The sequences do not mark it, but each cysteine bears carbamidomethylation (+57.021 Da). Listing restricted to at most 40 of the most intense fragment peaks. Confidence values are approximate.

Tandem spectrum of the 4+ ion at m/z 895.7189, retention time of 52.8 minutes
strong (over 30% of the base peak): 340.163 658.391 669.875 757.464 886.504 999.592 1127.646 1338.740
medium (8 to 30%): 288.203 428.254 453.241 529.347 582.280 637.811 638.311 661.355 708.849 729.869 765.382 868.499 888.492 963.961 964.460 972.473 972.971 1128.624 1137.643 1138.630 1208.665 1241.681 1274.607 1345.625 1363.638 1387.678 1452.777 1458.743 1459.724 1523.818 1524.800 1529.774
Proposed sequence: unknown
Observed mass: 3578.846 Da

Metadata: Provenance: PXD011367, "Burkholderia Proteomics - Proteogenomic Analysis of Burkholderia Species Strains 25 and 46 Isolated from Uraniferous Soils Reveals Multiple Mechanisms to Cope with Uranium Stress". Species: Burkholderia sp. H5.7(2011). Sample conditions: strain: SRS-46; genome: SAMN08567954; material: cells; treatment: uranyl nitrate; dose: 1000 µM uranium; time: 1 day; medium: 4 M medium with 0.04% yeast extract. Digestion enzyme: trypsin. Instrument used: Q Exactive.